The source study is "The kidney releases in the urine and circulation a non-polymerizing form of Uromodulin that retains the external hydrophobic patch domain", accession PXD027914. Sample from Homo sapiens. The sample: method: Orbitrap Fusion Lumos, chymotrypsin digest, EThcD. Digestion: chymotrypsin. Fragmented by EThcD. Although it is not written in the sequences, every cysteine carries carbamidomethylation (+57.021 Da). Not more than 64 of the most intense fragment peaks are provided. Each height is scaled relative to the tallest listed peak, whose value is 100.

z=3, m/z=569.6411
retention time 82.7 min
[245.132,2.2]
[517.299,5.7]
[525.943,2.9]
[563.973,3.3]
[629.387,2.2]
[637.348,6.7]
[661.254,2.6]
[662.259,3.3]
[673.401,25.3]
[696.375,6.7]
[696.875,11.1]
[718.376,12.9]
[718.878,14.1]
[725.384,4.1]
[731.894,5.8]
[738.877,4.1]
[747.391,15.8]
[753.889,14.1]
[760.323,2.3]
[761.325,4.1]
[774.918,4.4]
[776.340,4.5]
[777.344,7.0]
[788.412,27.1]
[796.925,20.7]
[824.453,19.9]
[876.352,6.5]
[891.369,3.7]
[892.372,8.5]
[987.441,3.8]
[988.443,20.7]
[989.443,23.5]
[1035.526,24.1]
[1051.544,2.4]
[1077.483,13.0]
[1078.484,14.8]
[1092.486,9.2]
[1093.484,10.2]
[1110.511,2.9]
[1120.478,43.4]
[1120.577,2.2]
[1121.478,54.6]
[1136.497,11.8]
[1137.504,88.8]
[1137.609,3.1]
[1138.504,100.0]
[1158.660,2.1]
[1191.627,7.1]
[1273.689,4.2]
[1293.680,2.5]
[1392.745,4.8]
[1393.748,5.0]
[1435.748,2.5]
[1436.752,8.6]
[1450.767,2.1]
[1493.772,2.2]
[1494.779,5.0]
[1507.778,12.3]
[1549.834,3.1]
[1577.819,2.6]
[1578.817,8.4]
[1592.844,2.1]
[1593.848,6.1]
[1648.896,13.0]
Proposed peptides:
  LADVTRRLSEDYGVL 99%
Monoisotopic mass: 1705.8999 Da
Intensity explained: 31%
Bonds covered: 10 of 14
From protein: Peroxiredoxin-2 (PRDX2, P32119)
Residues: 104-118
Neutral mass: 1705.901 Da
Explained peaks: 1051.544 y(9), 1035.526 z(9), 1191.627 z(10), 696.375 z(12)++, 753.889 z(13)++, 1577.819 z(14), 738.877 b(13)++, 788.412 b(14)++, 517.299 c(5), 673.401 c(6), 1158.660 c(10), 1273.689 c(11), 637.348 c(11)++, 1436.752 c(12), 718.878 c(12)++, 1493.772 c(13), 747.391 c(13)++, 1592.844 c(14), 796.925 c(14)++, 1293.680 z(11)+H, 1392.745 z(12)+H, 1507.778 z(13)+H, 1578.817 z(14)+H, 1435.748 c(12)-H, 696.875 z(12)++ iso1, 1393.748 z(12)+H iso1